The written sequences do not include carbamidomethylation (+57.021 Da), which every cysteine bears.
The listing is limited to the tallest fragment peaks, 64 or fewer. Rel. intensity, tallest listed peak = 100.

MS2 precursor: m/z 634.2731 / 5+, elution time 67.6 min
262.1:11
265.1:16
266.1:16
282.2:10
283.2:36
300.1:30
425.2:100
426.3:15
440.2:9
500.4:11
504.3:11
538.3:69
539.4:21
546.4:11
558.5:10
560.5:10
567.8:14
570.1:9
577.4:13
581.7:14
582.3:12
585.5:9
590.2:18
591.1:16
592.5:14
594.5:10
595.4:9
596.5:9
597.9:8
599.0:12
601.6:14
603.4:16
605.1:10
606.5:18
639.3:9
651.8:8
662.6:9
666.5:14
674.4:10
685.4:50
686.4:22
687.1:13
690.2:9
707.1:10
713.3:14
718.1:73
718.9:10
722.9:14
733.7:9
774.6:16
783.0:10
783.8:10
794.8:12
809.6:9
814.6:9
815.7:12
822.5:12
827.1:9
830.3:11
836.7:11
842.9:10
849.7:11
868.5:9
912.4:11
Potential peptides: {"NGQPESEDKYGTTTSQLDADGSYFLYSR with a calcium ion in place of two protons (+37.947 Da) (unlocalised)": "low"}
Neutral mass: 3166.329 Da
Annotation:
* 262.1 = y2
* 283.2 = b3-NH3
* 300.1 = b3
* 425.2 = y3
* 426.3 = y3 13C
* 538.3 = y4
* 539.4 = y4 13C
* 603.4 = b11 2+
* 685.4 = y5
* 686.4 = y5 13C
* 830.3 = y14 2+ or y6-H2O

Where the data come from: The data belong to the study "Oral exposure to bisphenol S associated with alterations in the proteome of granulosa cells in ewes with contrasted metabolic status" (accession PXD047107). The sample was prepared from Ovis aries. Granulosa cells lysed in SDS buffer; 50 µg protein run on SDS-PAGE, cut into 4 strips, in-gel reduced, alkylated, trypsin digested, C18 cleaned; nanoLC (C18, 90 min gradient) on LTQ Orbitrap Velos Pro, positive DDA top-20 CID. The sample: strain: Ile-de-France; material: granulosa cells from preovulatory follicles; fraction: gel band 1. Digest: trypsin. Tandem mass spectra were obtained on LTQ Orbitrap Velos. Fragment m/z values are accurate only to about 0.5.